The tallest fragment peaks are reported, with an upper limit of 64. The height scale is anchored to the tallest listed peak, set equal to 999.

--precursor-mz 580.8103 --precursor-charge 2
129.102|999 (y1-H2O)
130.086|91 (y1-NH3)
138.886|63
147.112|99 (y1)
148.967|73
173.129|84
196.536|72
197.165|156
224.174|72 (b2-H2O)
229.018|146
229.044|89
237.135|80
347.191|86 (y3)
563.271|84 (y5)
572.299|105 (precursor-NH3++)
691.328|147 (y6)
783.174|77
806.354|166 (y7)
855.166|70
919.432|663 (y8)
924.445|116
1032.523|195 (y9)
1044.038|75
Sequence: KILDQSEAEK
Posterior probability: 99%
Modified residues: none
Monoisotopic mass: 1159.6085 Da
Explained intensity: 71%
Backbone bonds with an ion: 7 of 9
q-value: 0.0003
Protein: Major vault protein (MVP, Q14764)
Residues: 692-701
Observed mass: 1159.606 Da
Order not fixed by the main ion series: S6-E7, A8-E9

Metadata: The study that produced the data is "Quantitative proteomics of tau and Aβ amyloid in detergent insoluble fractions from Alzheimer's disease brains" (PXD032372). Species of origin: Homo sapiens. The sample: material: frontal cortex; clinical group: Alzheimer's disease. Protease used: trypsin. Peptides were fragmented with HCD and the spectra were recorded on Orbitrap Eclipse.